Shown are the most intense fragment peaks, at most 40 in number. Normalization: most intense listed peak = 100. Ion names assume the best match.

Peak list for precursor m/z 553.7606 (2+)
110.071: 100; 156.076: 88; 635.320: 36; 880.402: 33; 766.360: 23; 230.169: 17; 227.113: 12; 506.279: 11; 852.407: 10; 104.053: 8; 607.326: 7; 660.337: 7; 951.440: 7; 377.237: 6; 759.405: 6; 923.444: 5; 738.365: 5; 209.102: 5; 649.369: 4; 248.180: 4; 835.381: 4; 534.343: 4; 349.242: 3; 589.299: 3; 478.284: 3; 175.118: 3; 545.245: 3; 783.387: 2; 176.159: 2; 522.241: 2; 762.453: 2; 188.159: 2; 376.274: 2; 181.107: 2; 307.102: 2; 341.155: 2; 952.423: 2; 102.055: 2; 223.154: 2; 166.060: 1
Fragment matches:
156.076 → y1 +H
227.113 → y2 +A
341.155 → y3 +N
377.237 → b1 +[TMT6plex]-F
506.279 → b2 +E
635.320 → b3 +E
766.360 → b4 +M
880.402 → b5 +N
951.440 → b6 +A
209.102 → y2-H2O
349.242 → a1
478.284 → a2
607.326 → a3
738.365 → a4
852.407 → a5
923.444 → a6
545.245 → prec-NH3 2+
102.055 → E immonium
104.053 → M immonium
110.071 → H immonium
230.169 → intact tag
Peptide call: [TMT6plex]-FEEMNAH (very strong)
Modified residues: a TMT 6/10/11-plex tag on the N-terminus
Chemical formula: C45[13C]4H72N11[15N]O15S
Theoretical neutral mass: 1105.5065 Da
Cleavages seen: 6 of 6
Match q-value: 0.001
Protein: Heat shock protein 70 (NEMVEDRAFT_v1g195315, A7T144)
Organism: Nematostella vectensis
Order not shown by the fragments: none

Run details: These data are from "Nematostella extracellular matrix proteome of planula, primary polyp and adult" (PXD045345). The sample under study is from Nematostella vectensis. Sample details: material: decellularized mesoglea (extracellular matrix). The digest was prepared with trypsin. The instrument was Q Exactive.